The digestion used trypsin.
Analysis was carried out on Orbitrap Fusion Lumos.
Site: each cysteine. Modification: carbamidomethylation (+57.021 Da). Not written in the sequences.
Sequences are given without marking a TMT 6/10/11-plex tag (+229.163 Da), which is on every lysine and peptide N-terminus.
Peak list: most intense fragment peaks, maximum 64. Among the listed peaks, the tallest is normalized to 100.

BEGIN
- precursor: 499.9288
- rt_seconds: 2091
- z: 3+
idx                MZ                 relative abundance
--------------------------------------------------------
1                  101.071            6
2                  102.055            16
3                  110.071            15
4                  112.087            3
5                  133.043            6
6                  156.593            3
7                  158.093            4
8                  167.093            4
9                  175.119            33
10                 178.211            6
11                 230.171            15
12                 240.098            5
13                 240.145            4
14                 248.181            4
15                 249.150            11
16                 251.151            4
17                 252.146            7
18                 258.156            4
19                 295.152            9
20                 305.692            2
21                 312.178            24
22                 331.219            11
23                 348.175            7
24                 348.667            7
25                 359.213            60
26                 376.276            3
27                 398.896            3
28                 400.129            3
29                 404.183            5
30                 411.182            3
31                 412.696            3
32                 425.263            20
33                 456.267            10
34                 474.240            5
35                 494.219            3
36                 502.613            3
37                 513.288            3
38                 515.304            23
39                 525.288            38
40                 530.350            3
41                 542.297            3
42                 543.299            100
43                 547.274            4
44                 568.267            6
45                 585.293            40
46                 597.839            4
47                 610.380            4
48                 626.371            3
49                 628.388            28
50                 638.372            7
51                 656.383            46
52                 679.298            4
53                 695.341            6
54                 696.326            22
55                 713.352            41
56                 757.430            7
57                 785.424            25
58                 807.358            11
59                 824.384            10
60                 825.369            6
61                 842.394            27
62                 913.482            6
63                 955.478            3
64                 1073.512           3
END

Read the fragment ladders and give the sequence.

Converting the precursor at m/z 499.9288 (3+) to neutral mass gives 1496.765 Da.

In the y series, reading runs from the C-terminus and begins at water plus a proton (19.018):
y1 175.119: +156.101 = R
y2 312.178: +137.059 = H
y3 425.263: +113.085 = L/I
y4 585.293: +160.030 = C(+57.02)
y5 713.352: +128.059 = Q
y6 842.394: +129.042 = E
y7 955.478: +113.084 = L/I
MH+ - last y ion: 542.29 = an unread stretch

b fragments, read from the N-terminus, starting with one proton (1.007):
b1 359.213: +358.206 = E with the terminal +229.16
b2 456.267: +97.054 = P
b3 543.299: +87.032 = S
b4 656.383: +113.084 = L/I
b5 785.424: +129.041 = E
b6 913.482: +128.058 = Q
b7 1073.512: +160.030 = C(+57.02)
The whole peptide (MH+ - H2O) lies 406.25 above the last b ion, matching an unread stretch

The peptide EPSLEQCLHR is the match, with a theoretical mass of 1496.761 Da. Note that the steps do not separate L from I.

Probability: 0.99
Annotation: imm. Q = 101.071, imm. E = 102.055, imm. H = 110.071, imm. R-NH3 = 112.087, imm. C(cam) = 133.043, y2++ = 156.593, y1-NH3+ = 158.093, y1+ = 175.119, whole tag = 230.171, int(LH) = 251.151, y2-NH3+ = 295.152, y2+ = 312.178, a1+ = 331.219, y8+++ = 348.175, y5-NH3++ = 348.667, b1+ = 359.213, int(CLH) = 411.182, y6-H2O++ = 412.696, y3+ = 425.263, b2+ = 456.267, a3+ = 515.304, b3-H2O+ = 525.288, b3+ = 543.299, y4-NH3+ = 568.267, y4+ = 585.293, a4+ = 628.388, b4-H2O+ = 638.372, b4+ = 656.383, y5-NH3+ = 696.326, y5+ = 713.352, a5+ = 757.430, b5+ = 785.424, y6-H2O+ = 824.384, y6-NH3+ = 825.369, y6+ = 842.394, b6+ = 913.482, y7+ = 955.478, b7+ = 1073.512